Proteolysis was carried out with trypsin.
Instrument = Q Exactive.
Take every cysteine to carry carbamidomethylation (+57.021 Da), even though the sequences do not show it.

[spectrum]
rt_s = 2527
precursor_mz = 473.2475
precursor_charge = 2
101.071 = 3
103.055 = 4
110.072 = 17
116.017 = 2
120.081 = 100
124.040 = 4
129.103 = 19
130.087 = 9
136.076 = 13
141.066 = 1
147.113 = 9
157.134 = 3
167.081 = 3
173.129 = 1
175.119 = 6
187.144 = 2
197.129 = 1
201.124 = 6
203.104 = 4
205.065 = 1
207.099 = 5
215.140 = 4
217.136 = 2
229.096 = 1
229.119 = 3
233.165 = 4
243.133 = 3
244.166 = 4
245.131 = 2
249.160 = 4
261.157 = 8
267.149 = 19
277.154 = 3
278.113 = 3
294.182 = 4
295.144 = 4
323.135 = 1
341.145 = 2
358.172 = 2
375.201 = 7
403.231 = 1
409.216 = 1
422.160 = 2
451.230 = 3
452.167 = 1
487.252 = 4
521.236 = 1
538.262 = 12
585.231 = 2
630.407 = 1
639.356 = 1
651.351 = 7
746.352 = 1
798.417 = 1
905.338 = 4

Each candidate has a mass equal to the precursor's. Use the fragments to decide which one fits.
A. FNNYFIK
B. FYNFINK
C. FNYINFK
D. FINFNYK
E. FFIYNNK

E, peptide FFIYNNK. The b and y ions that match come to 2 for A, 3 for B, 5 for C, 4 for D and 7 for E.

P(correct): 99%
Annotation: 147.113 y1, 261.157 y2, 375.201 y3, 538.262 y4, 651.351 y5, 798.417 y6, 295.144 b2, 129.103 y1-H2O, 130.087 y1-NH3, 358.172 y3-NH3, 521.236 y4-NH3, 267.149 a2, 229.096 NN internal, 249.160 IY-CO internal, 277.154 IY internal, 278.113 YN internal, 120.081 F immonium, 136.076 Y immonium